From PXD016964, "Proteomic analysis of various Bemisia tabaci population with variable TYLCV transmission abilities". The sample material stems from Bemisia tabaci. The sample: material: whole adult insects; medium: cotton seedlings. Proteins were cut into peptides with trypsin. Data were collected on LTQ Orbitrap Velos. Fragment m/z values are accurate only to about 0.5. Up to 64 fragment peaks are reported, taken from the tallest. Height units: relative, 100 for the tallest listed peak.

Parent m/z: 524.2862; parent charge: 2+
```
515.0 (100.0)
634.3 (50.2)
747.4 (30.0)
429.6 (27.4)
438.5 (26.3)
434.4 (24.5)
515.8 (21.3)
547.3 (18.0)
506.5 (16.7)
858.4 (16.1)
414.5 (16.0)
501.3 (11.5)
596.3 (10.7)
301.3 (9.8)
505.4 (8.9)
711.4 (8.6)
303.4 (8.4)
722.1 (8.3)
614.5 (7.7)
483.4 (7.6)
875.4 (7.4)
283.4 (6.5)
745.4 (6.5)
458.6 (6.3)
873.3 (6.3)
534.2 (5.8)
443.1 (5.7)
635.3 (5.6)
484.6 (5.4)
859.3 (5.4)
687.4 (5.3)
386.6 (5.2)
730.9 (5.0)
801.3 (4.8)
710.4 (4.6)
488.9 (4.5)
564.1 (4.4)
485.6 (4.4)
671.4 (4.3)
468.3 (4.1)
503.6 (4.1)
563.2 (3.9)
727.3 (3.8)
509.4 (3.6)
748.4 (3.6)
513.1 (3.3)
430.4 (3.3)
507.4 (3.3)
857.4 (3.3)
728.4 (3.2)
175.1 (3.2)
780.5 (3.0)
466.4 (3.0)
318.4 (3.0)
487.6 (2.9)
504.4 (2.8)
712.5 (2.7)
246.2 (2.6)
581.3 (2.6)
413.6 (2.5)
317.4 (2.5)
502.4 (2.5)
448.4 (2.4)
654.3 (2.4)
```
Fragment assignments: y1+ +R (175.1), y2+ +Q (303.4), y3+ +M (434.4), y4+ +L (547.3), y5+ +S (634.3), y6+ +L (747.4), y7++ +Q (438.5), b3+ +ATQ (301.3), b4+ +L (414.5), b5+ +S (501.3), b6+ +L (614.5), b7+ +M (745.4), y7-H2O+ (857.4), y7-NH3+ (858.4), b5-H2O+ (483.4), b6-H2O+ (596.3), b7-H2O+ (727.3), parent-H2O++ (515.0), b5+ isotope (502.4), y5+ isotope (635.3), y6+ isotope (748.4), y7-NH3+ isotope (859.3)
ID: ATQLSLMQR (secure)
Mods: none
Calculated monoisotopic mass: 1046.5543 Da
Error: +3.4 ppm
Share of listed intensity explained: 61%
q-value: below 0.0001
Protein match: Cytochrome b-c1 complex subunit 7 (BEMITA_LOCUS4059, A0A9P0EYU3)
Residues: 68-76
Protein's organism: Bemisia tabaci